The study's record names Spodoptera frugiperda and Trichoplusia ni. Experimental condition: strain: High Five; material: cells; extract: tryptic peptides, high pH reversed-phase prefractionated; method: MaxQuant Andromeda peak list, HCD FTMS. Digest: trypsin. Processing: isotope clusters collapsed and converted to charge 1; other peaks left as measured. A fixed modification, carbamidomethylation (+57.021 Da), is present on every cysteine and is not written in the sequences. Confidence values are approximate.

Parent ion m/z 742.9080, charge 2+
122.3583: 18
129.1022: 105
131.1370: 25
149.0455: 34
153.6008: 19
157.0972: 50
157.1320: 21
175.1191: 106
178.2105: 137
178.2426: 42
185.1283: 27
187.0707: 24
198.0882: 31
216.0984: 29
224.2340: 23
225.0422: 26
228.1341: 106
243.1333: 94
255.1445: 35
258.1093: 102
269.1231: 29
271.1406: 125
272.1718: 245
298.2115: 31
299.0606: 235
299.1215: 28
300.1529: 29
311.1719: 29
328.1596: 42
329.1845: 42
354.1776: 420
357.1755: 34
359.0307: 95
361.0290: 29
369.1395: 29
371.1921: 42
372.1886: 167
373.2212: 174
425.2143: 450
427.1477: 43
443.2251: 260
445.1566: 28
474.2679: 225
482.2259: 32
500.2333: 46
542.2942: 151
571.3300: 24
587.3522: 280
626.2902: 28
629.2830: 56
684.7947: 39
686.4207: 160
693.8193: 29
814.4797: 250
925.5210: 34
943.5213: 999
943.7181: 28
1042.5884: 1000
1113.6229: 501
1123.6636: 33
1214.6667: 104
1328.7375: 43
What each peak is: 175.1191 (y1 +R), 272.1718 (y2 +P), 373.2212 (y3 +T), 474.2679 (y4 +T), 587.3522 (y5 +L), 686.4207 (y6 +V), 814.4797 (y7 +Q), 943.5213 (y8 +E), 1042.5884 (y9 +V), 1113.6229 (y10 +A), 1214.6667 (y11 +T), 157.0972 (b1 +(+43.01)-L), 271.1406 (b2 +N), 372.1886 (b3 +T), 443.2251 (b4 +A), 542.2942 (b5 +V), 255.1445 (y2-NH3), 354.1776 (b3-H2O), 425.2143 (b4-H2O), 129.1022 (a1), 198.0882 (int. NT-H2O), 216.0984 (int. NT), 228.1341 (int. QV), 258.1093 (int. EQ), 357.1755 (int. VEQ)
Candidates, best first:
- (+43.01)-LNTAVEQVLTTPR (probable)
Cleavages seen: 12 of 12
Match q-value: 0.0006
Protein: Protein hu-li tai shao isoform X1 (LOC113496708, A0A7E5VTZ6)
Species: Trichoplusia ni
Neutral mass: 1483.801 Da
Order not shown by the fragments: none